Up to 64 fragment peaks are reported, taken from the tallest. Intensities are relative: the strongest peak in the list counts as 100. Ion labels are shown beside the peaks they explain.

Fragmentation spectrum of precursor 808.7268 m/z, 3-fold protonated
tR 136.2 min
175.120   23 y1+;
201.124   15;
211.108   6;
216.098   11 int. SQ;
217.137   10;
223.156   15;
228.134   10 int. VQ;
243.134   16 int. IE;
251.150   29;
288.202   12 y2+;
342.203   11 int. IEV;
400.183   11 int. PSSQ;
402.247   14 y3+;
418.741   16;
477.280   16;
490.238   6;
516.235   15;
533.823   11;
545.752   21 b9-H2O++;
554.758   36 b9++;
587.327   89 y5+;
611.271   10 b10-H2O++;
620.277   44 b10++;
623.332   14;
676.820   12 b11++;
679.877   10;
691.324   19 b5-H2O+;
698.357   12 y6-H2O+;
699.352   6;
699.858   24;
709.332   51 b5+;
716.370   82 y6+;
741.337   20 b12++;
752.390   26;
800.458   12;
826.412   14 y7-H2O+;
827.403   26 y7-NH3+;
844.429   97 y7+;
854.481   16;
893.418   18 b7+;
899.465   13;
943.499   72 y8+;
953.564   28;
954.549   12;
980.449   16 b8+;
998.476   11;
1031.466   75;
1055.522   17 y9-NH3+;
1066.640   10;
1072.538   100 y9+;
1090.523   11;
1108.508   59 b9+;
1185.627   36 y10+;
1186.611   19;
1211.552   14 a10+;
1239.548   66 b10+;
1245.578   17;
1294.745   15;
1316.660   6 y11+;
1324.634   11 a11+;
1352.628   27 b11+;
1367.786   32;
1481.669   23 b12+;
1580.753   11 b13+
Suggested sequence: EFRFEPSSQMIEVQEGQNLR
How sure: confident, 99%
Runners-up: none
Formula: C104H162N30O35S
Theoretical neutral mass: 2423.1540 Da
Mass error: +1.9 ppm
Taxon: Mus musculus
Order not shown by the fragments: E1-E5, P6-S7, G16-Q17

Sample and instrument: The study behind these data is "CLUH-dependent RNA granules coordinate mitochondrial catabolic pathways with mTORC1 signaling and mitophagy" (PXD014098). The sample comes from Mus musculus. The sample: material: primary hepatocytes; genotype: liver-specific Cluh knockout. Digestion: trypsin. Acquisition details: instrument Q Exactive, fragmentation HCD.